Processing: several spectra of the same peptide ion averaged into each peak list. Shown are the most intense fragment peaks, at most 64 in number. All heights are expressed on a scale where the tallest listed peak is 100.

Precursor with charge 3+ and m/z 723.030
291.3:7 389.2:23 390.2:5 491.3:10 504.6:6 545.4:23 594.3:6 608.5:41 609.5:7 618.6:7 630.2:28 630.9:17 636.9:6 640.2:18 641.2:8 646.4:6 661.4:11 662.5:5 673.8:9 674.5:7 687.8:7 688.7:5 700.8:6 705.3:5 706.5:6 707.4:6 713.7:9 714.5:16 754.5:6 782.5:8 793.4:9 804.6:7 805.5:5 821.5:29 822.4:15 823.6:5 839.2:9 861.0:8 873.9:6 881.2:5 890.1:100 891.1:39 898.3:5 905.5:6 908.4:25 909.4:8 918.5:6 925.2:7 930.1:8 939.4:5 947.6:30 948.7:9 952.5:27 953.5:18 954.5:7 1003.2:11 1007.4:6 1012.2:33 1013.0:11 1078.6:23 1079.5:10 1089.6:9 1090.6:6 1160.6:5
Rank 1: [iTRAQ4plex]-EN[Deamidated]GSLFDVAHMC[Carbamidomethyl]GLSLK[iTRAQ4plex] (confident)
Modifications: an iTRAQ 4-plex tag on the N-terminus, deamidation on N2, carbamidomethylation on C12 and an iTRAQ 4-plex tag on K17
Theoretical neutral mass: 2166.0693 Da
Bond coverage: 13 of 16
Source protein: Aminomethyltransferase, mitochondrial (GDCST, O65396)
Residues whose order the peaks leave open: G3-L5, S15-L16
Peak labels: 291.3 is y1, 491.3 is y3, 661.4 is y5, 821.5 is y6, 952.5 is y7, 1089.6 is y8, 545.4 is y8^2, 1160.6 is y9, 890.1 is y15^2, 947.6 is y16^2, 389.2 is b2, 646.4 is b5, 793.4 is b6, 908.4 is b7, 1007.4 is b8, 1078.6 is b9, 608.5 is b10^2, 673.8 is b11^2, 782.5 is b13^2, 839.2 is b14^2, 930.1 is b16-H2O^2, 390.2 is b2 13C, 662.5 is y5 13C, 822.4 is y6 13C, 909.4 is b7 13C, 953.5 is y7 13C, 1079.5 is b9 13C, 1090.6 is y8 13C

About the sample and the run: Sample: Arabidopsis thaliana. Fragmentation method: CID. The fragment scans are low resolution (about ±0.5 m/z).